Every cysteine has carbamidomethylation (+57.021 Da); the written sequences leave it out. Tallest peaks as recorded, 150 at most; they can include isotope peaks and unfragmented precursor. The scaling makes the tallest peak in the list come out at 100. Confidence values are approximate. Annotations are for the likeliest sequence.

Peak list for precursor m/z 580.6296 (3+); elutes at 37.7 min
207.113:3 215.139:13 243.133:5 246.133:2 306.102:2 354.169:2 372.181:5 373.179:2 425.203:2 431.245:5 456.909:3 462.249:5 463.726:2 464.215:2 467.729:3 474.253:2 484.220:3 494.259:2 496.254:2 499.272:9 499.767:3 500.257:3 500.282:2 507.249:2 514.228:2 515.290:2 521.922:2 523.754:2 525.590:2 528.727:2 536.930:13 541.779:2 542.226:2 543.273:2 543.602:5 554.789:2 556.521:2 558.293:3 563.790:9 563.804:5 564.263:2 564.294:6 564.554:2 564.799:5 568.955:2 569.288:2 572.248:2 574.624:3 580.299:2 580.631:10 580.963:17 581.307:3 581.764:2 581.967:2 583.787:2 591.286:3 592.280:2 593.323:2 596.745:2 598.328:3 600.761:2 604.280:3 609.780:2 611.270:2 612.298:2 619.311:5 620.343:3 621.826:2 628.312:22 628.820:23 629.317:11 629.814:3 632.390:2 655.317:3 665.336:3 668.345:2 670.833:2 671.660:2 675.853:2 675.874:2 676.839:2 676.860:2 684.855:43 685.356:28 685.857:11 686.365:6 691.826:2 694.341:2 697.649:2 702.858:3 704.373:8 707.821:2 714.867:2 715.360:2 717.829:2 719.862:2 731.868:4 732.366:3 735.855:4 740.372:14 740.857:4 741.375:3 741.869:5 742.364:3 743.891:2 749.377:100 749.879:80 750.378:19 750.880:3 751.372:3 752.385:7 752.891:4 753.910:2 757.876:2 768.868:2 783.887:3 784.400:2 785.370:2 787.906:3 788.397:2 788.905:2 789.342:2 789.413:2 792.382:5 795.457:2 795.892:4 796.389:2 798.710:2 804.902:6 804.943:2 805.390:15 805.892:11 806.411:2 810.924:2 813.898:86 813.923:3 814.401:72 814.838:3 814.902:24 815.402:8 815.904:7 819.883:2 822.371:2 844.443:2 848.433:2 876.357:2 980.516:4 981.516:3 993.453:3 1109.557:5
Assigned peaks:
462.249  y3+ +TWR
591.286  y4+ +E
704.373  y5+ +I
499.272  y7++ +HR
563.790  y8++ +E
628.312  y9++ +E
684.855  y10++ +L
456.909  y10+++
749.377  y11++ +E
813.898  y12++ +E
243.133  b2+ +IE
372.181  b3+ +E
980.516  y7-NH3+
1109.557  y8-NH3+
554.789  y8-H2O++
619.311  y9-H2O++
675.853  y10-H2O++
740.372  y11-H2O++
740.857  y11-NH3++
804.902  y12-H2O++
805.390  y12-NH3++
354.169  b3-H2O+
215.139  a2+
574.624  precursor-H2O+++
580.631  precursor+++
500.282  int(RIET)
564.294  y8++ isotope
564.799  y8++ 2nd isotope
580.963  precursor+++ isotope
628.820  y9++ isotope
629.317  y9++ 2nd isotope
629.814  y9++ 3rd isotope
685.356  y10++ isotope
685.857  y10++ 2nd isotope
686.365  y10++ 3rd isotope
749.879  y11++ isotope
750.378  y11++ 2nd isotope
750.880  y11++ 3rd isotope
805.892  y12-NH3++ isotope
814.401  y12++ isotope
814.902  y12++ 2nd isotope
815.402  y12++ 3rd isotope
981.516  y7-NH3+ isotope
Interpretation: IEELEEHRIETWR
Posterior probability: 0.99
Theoretical neutral mass: 1738.8638 Da; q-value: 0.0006; Observed mass: 1738.867 Da

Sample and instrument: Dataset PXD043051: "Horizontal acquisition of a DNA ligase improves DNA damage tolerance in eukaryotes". Sample source (organism): Adineta vaga. Sample details: material: whole animal soluble protein extract. Digestion protease: trypsin. The experiment used timsTOF Pro as its mass spectrometer.